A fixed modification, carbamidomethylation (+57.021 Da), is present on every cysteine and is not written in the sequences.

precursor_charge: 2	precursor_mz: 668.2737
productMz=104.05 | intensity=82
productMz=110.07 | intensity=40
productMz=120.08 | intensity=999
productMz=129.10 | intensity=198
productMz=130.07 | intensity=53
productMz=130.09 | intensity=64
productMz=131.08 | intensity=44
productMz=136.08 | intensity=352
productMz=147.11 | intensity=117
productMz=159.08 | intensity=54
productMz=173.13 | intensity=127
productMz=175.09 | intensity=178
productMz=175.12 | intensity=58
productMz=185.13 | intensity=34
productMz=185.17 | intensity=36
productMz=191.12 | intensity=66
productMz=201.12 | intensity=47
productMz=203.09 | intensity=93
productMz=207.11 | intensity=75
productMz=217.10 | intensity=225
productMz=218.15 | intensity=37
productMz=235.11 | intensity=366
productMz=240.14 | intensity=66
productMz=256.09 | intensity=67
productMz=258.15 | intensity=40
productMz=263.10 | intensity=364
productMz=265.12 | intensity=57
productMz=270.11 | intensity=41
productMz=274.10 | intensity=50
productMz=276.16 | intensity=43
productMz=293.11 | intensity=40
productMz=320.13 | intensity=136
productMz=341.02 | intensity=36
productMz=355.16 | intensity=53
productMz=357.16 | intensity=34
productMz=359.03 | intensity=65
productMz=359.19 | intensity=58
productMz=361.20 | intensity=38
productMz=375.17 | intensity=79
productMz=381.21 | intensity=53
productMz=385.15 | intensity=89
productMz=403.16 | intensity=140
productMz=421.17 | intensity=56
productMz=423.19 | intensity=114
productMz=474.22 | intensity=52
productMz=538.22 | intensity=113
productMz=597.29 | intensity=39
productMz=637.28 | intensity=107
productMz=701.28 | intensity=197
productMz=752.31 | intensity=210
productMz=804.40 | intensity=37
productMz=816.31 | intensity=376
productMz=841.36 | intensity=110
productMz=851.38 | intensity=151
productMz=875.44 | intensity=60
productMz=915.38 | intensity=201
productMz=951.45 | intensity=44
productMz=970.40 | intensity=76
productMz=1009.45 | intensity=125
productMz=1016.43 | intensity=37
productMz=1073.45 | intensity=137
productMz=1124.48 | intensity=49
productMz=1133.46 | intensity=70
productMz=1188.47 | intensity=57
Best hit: FDGTVDYDM[Oxidation]EK
Chance of being right: 0.99
Calculated monoisotopic mass: 1334.5336 Da
Mass error: -0.6 ppm
Matched intensity: 73%
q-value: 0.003
Matched peaks: 104.05 -> imm M, 120.08 -> imm F, 129.10 -> y1-H2O, 130.09 -> y1-NH3, 131.08 -> int. GT-CO, 136.08 -> imm Y, 147.11 -> y1, 159.08 -> int. GT, 173.13 -> int. TV-CO, 201.12 -> int. TV, 235.11 -> a2, 256.09 -> int. DGT-H2O, 258.15 -> y2-H2O, 263.10 -> b2, 274.10 -> int. DGT, 276.16 -> y2, 320.13 -> b3, 359.19 -> y3-CH4SO, 403.16 -> b4-H2O, 421.17 -> b4, 423.19 -> y3, 474.22 -> y4-CH4SO, 538.22 -> y4, 637.28 -> y5-CH4SO, 701.28 -> y5, 752.31 -> y6-CH4SO, 816.31 -> y6, 851.38 -> y7-CH4SO, 915.38 -> y7, 1009.45 -> y9-CH4SO, 1016.43 -> y8, 1073.45 -> y9, 1124.48 -> y10-CH4SO, 1188.47 -> y10

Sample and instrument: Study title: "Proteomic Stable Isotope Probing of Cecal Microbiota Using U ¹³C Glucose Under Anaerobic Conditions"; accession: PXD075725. Sample details: organism: mouse cecal microbiota; treatment: 100% U-13C glucose labelling; medium: deoxygenated M9 medium with 0.3 g/L sodium thioglycolate; setting: anaerobic incubation. Digestion enzyme: trypsin. Fragmentation by HCD; spectra measured on Orbitrap Fusion Lumos.